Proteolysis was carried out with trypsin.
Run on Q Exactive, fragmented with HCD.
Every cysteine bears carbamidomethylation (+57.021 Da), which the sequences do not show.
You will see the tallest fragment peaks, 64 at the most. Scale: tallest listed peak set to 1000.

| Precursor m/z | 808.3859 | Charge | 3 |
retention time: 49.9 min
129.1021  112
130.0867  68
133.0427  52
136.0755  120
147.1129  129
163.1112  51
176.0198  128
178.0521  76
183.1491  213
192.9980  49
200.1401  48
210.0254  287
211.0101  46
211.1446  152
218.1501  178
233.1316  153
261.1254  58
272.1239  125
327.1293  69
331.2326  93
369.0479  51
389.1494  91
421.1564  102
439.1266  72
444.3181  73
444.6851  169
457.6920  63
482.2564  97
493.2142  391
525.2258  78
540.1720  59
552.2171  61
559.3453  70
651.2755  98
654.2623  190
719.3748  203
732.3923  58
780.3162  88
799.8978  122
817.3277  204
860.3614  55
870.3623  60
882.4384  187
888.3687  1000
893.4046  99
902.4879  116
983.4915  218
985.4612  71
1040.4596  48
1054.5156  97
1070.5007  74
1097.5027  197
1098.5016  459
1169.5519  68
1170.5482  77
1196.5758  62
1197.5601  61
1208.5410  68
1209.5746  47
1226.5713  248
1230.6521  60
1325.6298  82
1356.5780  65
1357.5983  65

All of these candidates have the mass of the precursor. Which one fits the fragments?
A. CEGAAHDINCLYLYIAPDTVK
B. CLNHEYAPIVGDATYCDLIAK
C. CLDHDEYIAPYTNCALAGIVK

CLNHEYAPIVGDATYCDLIAK, listed as B.

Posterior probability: 99%
Peak assignments:
y1 147.1129
y2 218.1501
y3 331.2326
y4 444.3181
y5 559.3453
y6 719.3748
y7 882.4384
y8 983.4915
y9 1054.5156
y10 1169.5519
y11 1226.5713
y12 1325.6298
b4 525.2258
b5 654.2623
b6 817.3277
b7 888.3687
b7(2+) 444.6851
b8(2+) 493.2142
b9 1098.5016
b10 1197.5601
y1-H2O 129.1021
y1-NH3 130.0867
y2-H2O 200.1401
b7-H2O 870.3623
a1 133.0427
a9 1070.5007
int(PI-CO) 183.1491
int(PI) 211.1446
int(VGD) 272.1239
int(CDL) 389.1494
int(YCD) 439.1266
int(TYCD) 540.1720
imm Y 136.0755
y10+i 1170.5482